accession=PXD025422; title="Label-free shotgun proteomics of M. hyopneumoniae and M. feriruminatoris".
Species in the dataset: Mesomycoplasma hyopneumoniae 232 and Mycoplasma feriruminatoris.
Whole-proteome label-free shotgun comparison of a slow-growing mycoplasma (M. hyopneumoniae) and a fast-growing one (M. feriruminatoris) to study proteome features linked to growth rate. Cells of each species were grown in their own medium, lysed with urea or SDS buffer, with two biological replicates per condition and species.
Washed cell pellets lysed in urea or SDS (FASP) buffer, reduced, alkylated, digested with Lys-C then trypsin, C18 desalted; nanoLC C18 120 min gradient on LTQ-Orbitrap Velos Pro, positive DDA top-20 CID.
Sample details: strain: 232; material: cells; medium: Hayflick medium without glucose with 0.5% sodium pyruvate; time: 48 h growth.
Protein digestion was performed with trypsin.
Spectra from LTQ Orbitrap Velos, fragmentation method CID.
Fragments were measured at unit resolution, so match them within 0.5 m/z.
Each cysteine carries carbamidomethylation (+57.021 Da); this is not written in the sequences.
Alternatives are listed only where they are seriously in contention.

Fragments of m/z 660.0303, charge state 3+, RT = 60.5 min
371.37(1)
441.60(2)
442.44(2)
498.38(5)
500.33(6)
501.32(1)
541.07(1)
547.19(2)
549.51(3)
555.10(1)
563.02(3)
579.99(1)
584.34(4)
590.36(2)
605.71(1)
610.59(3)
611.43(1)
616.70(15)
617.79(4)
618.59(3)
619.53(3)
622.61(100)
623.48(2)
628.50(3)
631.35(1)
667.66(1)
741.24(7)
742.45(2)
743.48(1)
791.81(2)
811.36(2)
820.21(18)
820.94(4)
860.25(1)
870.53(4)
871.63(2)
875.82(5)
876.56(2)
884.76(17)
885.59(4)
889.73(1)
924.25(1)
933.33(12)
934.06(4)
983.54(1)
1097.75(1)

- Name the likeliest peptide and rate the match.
  - IPEGTFVHNIELKPGAGAK (99%)

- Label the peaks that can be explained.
  500.33 -> y6+, 501.32 -> y6+ isotope, 547.19 -> y16+++, 549.51 -> y11++, 616.70 -> y18-H2O+++, 619.53 -> b11++, 622.61 -> y18+++, 628.50 -> y7+, 791.81 -> y15++, 820.21 -> y16++, 870.53 -> y9+, 871.63 -> y9+ isotope, 884.76 -> y17++, 933.33 -> y18++